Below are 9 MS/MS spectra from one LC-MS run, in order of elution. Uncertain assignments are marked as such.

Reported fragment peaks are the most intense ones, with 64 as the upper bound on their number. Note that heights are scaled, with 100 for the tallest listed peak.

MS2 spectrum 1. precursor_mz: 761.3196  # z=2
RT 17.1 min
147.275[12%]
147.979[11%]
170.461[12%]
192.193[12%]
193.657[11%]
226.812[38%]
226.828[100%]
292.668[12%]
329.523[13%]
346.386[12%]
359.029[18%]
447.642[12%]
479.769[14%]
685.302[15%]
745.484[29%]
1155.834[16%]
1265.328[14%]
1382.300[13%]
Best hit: unknown

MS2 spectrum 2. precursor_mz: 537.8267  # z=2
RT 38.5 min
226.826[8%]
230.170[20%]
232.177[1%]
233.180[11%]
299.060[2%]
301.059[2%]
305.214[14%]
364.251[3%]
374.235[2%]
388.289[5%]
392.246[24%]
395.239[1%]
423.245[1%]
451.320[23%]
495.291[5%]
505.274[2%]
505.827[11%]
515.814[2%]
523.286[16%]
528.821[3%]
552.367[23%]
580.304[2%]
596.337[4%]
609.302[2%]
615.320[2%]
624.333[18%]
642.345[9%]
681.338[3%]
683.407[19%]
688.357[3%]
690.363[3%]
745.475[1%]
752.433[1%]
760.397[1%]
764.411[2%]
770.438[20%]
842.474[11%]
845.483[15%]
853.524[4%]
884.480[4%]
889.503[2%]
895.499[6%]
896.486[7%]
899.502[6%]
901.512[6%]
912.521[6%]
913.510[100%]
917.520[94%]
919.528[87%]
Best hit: not identified

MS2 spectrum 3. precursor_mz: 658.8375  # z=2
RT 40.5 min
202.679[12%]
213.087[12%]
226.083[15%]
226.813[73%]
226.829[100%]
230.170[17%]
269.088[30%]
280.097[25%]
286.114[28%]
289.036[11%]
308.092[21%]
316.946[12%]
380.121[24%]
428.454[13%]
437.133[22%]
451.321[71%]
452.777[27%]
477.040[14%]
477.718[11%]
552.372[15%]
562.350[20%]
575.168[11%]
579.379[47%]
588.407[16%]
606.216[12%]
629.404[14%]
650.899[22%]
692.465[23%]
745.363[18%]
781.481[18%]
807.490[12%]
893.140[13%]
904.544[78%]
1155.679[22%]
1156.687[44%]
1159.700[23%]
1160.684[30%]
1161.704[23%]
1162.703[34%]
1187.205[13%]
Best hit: no peptide assigned

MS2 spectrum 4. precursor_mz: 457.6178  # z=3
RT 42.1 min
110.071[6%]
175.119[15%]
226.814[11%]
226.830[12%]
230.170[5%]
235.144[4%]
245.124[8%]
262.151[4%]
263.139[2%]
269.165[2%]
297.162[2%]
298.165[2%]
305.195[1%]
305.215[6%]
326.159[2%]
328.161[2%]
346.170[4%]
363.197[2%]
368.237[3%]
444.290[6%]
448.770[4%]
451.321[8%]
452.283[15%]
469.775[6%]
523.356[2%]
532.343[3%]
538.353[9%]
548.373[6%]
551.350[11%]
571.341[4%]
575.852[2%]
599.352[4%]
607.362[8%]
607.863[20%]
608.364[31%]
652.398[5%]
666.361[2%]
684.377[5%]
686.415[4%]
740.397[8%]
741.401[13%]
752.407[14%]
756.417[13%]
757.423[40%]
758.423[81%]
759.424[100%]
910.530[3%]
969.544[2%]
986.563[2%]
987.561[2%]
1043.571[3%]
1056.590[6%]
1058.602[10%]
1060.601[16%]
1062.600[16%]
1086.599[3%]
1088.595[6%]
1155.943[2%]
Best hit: no peptide assigned

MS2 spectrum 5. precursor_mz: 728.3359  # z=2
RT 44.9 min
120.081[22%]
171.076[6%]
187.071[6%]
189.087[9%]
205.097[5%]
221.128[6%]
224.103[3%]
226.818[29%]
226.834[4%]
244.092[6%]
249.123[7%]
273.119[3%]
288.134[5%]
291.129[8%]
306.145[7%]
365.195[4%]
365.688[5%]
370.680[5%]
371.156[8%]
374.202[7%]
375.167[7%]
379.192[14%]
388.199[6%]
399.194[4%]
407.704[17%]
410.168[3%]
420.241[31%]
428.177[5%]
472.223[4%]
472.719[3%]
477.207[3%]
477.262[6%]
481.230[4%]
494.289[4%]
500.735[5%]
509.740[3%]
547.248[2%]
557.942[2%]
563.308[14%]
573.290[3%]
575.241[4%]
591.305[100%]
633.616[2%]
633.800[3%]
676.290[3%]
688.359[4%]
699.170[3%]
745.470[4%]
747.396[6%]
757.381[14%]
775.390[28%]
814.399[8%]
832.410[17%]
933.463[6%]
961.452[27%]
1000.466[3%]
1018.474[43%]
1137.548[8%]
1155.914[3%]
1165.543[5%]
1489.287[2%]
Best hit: no confident match

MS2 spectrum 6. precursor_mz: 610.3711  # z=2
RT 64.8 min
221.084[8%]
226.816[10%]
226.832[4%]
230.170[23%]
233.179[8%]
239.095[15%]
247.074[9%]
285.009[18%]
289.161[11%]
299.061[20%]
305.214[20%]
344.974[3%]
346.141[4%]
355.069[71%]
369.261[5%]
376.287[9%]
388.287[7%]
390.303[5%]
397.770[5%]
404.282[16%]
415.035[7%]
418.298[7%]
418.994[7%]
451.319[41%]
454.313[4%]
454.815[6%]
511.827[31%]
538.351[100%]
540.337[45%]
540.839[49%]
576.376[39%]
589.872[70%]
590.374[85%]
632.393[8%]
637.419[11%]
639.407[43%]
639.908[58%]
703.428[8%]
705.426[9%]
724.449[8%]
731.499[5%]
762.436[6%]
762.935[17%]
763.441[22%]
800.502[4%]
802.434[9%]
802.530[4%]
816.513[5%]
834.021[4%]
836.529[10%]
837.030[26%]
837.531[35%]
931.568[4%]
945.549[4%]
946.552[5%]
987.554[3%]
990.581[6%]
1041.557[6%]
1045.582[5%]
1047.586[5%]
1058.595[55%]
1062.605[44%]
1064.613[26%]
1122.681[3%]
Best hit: (+304.21)-IISLAENR
Match confidence: doubtful, 25%
Fragment ions:
289.161,y2 +NR
802.434,y7
418.298,b1 +(+304.21)-I
731.499,b4 +ISL
802.530,b5 +A
931.568,b6 +E
390.303,a1
305.214,intact tag

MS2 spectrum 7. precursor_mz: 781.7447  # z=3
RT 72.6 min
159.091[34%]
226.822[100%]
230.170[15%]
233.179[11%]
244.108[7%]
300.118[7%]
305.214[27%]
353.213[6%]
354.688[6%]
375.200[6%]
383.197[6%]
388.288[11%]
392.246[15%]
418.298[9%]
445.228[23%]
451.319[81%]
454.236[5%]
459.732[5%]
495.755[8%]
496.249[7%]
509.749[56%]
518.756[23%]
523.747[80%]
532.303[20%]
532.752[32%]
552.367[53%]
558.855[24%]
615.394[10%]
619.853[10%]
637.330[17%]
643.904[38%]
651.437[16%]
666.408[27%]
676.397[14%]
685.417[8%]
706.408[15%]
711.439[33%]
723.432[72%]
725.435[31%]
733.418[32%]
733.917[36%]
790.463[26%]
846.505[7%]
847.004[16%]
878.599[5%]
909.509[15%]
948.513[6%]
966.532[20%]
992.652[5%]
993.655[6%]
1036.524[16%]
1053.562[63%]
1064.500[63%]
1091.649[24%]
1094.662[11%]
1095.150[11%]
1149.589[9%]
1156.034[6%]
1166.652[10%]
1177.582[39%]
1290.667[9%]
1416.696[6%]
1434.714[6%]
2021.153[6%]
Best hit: no confident match

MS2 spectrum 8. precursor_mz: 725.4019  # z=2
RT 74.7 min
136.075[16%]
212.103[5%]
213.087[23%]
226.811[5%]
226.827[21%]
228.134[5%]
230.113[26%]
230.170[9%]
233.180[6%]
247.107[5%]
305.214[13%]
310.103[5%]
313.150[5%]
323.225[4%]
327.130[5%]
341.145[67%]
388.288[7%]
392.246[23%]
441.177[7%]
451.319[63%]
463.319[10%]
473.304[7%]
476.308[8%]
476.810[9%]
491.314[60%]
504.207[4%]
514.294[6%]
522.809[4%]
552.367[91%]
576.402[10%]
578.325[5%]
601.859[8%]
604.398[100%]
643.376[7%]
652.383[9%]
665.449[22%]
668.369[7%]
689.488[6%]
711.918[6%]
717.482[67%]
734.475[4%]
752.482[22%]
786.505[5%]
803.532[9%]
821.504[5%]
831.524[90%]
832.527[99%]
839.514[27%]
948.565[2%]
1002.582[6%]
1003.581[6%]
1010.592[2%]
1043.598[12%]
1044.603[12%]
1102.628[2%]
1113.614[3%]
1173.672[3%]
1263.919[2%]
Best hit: unassigned
Some peaks fit a peptide that may have been co-isolated: (+304.21)-SVILNPDQYSSLTK(+304.21) (3+, m/z 725.08): y1 451.319, b2 491.314, y2 552.367, b3 604.398, y3 665.449, b4 717.482, y4 752.482, b5 831.524, y5 839.514, y6 1002.582

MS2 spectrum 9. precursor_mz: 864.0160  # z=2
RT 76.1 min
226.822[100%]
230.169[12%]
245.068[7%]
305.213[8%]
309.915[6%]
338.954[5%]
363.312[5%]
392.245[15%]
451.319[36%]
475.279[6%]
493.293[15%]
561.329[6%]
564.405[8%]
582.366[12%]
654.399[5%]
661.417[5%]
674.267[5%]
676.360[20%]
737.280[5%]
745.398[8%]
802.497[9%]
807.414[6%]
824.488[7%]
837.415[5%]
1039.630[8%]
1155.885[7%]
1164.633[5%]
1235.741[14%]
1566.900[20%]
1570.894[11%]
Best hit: (+304.21)-STPVLTMELK(+304.21)
Match confidence: fairly confident, 95%
PTMs: a TMTpro tag on the N-terminus and a TMTpro tag on K10
Molecular formula: C65[13C]14H137N13[15N]4O22S
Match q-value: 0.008
Taxon: Bdellovibrio bacteriovorus
Fragment ions:
451.319,y1 +K(+304.21)
564.405,y2 +L
824.488,y4 +ME
392.245,b1 +(+304.21)-S
493.293,b2 +T
802.497,b5 +PVL
475.279,b2-H2O
305.213,intact tag

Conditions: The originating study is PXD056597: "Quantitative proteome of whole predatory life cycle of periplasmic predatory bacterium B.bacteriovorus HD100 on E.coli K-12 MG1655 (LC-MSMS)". The sample under study is from Bdellovibrio bacteriovorus HD100. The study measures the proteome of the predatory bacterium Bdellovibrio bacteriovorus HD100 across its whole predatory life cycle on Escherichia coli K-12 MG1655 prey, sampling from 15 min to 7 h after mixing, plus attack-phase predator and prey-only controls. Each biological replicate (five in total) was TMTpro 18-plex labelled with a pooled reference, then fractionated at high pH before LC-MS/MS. Conditions of this sample: strain: HD100 and K-12 MG1655; material: cell pellet; genotype: wild type; medium: Ca/HEPES buffer. The sample was digested using trypsin. Acquisition instrument: Orbitrap Fusion Lumos.